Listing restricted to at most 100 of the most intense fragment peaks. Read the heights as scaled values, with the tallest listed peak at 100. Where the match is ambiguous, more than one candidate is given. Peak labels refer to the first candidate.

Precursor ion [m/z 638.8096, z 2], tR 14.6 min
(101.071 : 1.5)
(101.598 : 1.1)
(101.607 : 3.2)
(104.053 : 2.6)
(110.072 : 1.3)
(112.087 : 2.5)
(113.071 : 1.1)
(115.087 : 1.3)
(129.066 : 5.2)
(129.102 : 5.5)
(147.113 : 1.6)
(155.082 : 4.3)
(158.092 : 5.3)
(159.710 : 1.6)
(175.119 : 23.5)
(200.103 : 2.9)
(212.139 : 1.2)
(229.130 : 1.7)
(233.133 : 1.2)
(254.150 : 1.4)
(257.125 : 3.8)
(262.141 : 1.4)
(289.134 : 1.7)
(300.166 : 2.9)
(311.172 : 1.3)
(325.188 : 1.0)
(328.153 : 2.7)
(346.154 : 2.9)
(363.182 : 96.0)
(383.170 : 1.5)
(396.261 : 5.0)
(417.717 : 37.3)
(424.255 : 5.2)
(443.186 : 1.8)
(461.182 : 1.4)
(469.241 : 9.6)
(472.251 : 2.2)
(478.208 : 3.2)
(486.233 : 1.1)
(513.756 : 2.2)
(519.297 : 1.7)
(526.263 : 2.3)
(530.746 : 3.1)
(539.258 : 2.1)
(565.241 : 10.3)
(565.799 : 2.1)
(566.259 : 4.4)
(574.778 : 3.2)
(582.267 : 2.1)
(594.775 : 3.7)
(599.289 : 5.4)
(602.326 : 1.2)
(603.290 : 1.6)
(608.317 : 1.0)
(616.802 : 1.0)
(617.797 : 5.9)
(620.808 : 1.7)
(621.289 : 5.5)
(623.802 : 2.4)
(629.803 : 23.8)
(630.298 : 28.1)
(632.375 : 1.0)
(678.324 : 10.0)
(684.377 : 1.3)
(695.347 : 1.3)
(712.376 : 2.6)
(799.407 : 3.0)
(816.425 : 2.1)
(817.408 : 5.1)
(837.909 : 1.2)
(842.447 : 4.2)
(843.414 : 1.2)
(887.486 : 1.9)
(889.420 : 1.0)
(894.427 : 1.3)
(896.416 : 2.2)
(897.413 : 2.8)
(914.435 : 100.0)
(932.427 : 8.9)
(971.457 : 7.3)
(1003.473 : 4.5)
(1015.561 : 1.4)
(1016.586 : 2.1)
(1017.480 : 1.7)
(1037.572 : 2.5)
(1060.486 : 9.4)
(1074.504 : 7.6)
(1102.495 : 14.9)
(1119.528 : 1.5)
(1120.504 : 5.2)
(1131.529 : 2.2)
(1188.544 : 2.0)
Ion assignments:
y(1) +R: 175.119
y(3) +GM: 363.182
y(4) +D: 478.208
y(5) +S: 565.241
y(6) +I: 678.324
y(7)^2 +R: 417.717
y(10)^2 +GAD: 539.258
y(11)^2 +A: 574.778
y(12)^2 +G: 603.290
b(2) +AG: 129.066
b(3) +A: 200.103
b(4) +G: 257.125
b(6) +AD: 443.186
b(7) +R: 599.289
b(8) +I: 712.376
b(9) +S: 799.407
b(10) +D: 914.435
b(11) +G: 971.457
b(11)^2: 486.233
b(12) +M: 1102.495
y(1)-17: 158.092
y(2)-17: 289.134
y(3)-17: 346.154
y(4)-17: 461.182
y(8)-17: 932.427
y(9)-17: 1003.473
y(10)-17: 1060.486
y(10)-17^2: 530.746
y(11)-17: 1131.529
y(11)-17^2: 566.259
y(12)-17: 1188.544
y(12)-17^2: 594.775
b(7)-17: 582.267
b(8)-17: 695.347
b(10)-18: 896.416
b(10)-17: 897.413
a(2): 101.071
a(4): 229.130
a(8): 684.377
a(12): 1074.504
precursor-18^2: 629.803
precursor-17^2: 630.298
internal-DRIS: 472.251
M immonium: 104.053
R-17 immonium: 112.087
Candidates, best first:
  AGAGADRISDGMR [0.99]
Elemental formula: C49H85N19O19S; Calculated mass: 1275.5990 Da; Precursor mass error: +4.4 ppm; Intensity explained: 80%; Taxon: Methanococcus maripaludis; Cleavage: one end was not made by the enzyme

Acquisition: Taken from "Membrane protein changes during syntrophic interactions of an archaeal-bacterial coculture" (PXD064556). The study's record names Nitratidesulfovibrio vulgaris str. Hildenborough and Methanococcus maripaludis S2. Sample details: treatment: monoculture; material: whole cells; medium: CCMA medium, anaerobic, 37 °C; time: stationary phase. Digestion of the proteins employed trypsin. Acquired on Orbitrap Exploris 480 with HCD.